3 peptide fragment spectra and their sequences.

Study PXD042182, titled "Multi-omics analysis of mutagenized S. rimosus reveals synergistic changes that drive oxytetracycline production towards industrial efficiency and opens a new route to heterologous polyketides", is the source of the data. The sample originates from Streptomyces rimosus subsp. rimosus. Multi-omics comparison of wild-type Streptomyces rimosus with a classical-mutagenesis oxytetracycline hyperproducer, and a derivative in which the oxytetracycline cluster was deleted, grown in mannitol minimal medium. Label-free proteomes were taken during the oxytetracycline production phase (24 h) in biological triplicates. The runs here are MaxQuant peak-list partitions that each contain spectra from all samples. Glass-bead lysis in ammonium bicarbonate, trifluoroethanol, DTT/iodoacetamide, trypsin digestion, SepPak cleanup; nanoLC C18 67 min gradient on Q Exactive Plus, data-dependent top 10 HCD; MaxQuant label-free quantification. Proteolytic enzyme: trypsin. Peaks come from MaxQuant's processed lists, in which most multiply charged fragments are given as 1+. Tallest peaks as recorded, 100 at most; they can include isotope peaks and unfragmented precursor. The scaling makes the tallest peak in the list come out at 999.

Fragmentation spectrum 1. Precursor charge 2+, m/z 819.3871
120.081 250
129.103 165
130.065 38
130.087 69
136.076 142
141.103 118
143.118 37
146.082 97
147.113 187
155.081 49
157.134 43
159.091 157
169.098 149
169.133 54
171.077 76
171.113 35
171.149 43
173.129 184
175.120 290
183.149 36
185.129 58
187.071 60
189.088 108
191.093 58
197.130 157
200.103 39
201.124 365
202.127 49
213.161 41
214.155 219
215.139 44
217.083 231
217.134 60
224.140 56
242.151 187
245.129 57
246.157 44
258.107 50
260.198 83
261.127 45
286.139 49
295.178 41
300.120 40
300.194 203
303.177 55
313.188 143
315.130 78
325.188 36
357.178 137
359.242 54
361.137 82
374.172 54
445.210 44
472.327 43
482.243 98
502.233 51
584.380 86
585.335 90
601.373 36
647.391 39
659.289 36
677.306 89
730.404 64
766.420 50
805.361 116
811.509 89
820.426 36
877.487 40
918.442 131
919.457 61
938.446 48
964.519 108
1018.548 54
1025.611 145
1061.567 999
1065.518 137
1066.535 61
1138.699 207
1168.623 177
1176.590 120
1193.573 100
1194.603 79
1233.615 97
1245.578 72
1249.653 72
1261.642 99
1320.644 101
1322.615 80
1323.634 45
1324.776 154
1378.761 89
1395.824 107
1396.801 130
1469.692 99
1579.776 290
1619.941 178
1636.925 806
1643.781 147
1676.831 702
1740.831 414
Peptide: TDTSGDPSFEELLAR
Estimated confidence: 99%
PTMs: none; Formula: C69H108N18O28; Monoisotopic mass: 1636.7580 Da; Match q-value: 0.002; Protein match: Dimodular nonribosomal peptide synthase (dhbF14, A0ABY3ZFU4); Residues: 1830-1844
Identified fragments: 120.081: F immonium, 175.120: y1, 189.088: a2, 217.083: b2, 246.157: y2, 300.120: b3-18, 359.242: y3, 361.137: DTSG internal, 472.327: y4, 601.373: y5, 730.404: y6, 877.487: y7, 964.519: y8, 1061.567: y9, 1176.590: y10, 1233.615: y11, 1320.644: y12

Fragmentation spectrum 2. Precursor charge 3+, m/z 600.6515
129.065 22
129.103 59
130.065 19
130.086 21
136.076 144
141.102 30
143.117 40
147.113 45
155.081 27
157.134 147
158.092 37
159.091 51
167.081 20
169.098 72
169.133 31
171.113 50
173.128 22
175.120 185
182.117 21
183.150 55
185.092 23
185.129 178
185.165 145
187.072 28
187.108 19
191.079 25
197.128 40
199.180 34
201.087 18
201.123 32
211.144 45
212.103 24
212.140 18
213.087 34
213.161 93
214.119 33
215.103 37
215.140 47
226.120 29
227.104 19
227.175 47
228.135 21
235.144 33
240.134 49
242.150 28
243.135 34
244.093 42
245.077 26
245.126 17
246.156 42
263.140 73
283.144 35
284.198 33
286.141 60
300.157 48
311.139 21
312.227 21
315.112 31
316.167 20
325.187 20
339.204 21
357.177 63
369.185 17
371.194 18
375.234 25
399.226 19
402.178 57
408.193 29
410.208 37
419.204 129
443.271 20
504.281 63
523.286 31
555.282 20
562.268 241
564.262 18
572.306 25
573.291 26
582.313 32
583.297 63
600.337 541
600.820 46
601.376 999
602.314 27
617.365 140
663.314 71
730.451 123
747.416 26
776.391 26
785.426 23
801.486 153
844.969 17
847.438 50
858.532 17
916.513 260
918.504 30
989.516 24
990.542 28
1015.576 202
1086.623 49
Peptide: VIVYFYPAALTPGC[Carbamidomethyl]TK
Estimated confidence: 99%
PTMs: carbamidomethylation on C14; Formula: C86H130N18O22S; Monoisotopic mass: 1798.9328 Da; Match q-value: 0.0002; Protein match: thioredoxin-dependent peroxiredoxin (bcp2, A0ABY3Z5G8); Residues: 34-49
Identified fragments: 129.103: y1-18, 130.086: y1-17, 136.076: Y immonium, 147.113: y1, 185.165: a2, 213.161: b2, 312.227: b3, 408.193: y3, 562.268: y5, 663.314: y6, 776.391: y7, 785.426: b6, 847.438: y8

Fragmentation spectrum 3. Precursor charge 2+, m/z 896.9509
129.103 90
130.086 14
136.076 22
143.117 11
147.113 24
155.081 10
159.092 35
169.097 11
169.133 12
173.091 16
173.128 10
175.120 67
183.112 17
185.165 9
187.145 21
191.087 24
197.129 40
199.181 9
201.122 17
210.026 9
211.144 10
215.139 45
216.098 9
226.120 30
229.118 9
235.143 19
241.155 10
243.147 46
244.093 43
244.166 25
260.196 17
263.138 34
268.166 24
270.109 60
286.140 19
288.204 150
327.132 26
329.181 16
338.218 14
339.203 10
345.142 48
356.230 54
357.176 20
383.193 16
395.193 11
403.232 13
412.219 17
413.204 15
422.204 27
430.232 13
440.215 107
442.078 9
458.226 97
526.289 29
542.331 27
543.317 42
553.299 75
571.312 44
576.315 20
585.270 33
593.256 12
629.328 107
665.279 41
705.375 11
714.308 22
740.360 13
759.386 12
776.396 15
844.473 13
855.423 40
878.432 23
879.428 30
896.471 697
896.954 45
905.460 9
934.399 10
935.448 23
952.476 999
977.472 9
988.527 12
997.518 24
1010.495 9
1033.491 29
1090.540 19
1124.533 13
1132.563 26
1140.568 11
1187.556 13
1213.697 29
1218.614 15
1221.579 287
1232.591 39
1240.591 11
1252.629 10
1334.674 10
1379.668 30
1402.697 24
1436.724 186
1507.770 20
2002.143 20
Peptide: LTAGDLPGDPPEPEDIR at M+1
Estimated confidence: 90%
PTMs: none; Formula: C77H122N20O29; Monoisotopic mass: 1790.8687 Da
Identified fragments: 155.081: PG internal, 173.091: TA internal, 175.120: y1, 187.145: a2, 197.129: b2-18, 201.122: DL-28 internal, 211.144: LP internal, 215.139: b2, 229.118: DL internal, 244.093: AGD internal, 268.166: b3-18, 270.109: PGD internal, 286.140: GDL internal, 288.204: y2, 345.142: TAGD internal, 357.176: AGDL internal, 383.193: GDLP internal, 403.232: y3, 430.232: a5, 440.215: b5-18, 458.226: b5, 543.317: a6, 553.299: b6-18, 571.312: b6, 593.256: PGDPPE internal, 629.328: y5, 665.279: PPEPED internal, 740.360: y6-18, 855.423: y7, 935.448: y8-17, 952.476: y8, 1124.533: y10, 1221.579: y11, 1334.674: y12